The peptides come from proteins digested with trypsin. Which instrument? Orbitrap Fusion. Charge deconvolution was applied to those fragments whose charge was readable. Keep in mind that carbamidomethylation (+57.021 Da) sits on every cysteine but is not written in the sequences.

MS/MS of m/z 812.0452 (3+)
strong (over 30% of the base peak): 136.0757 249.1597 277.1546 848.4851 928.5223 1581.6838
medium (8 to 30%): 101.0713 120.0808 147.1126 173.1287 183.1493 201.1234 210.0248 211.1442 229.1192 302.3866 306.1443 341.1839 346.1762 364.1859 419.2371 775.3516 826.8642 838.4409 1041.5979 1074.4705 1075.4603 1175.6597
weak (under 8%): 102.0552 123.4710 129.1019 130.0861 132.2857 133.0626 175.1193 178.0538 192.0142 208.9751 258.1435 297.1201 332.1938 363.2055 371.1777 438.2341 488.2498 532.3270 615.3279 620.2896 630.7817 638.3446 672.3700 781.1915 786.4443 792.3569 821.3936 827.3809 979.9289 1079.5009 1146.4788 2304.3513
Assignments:
147.11: y1 +K
332.19: y3 +GQ
615.33: y5 +PW
775.35: y6 +C
1074.47: y9 +PSD
1581.68: y13
826.86: y14^2 +A
1079.50: y19^2
277.15: b2 +YL
364.19: b3 +S
129.10: y1-18
130.09: y1-17
258.14: y2-17
346.18: b3-18
821.39: b15-18^2
249.16: a2
173.13: int LS-28
183.15: int PI-28
201.12: int LS
211.14: int PI
306.14: int SAF
371.18: int PIC
101.07: immonium Q
120.08: immonium F
136.08: immonium Y
Rank 1: YLSLSAFAPICHPSDCPWGQK (probable)
Modified residues: only the fixed ones
Chemical formula: C110H160N28O31S2
Precursor error: -4.4 ppm
Intensity explained: 61%
Cleavages seen: 9 of 20
Observed mass: 2433.114 Da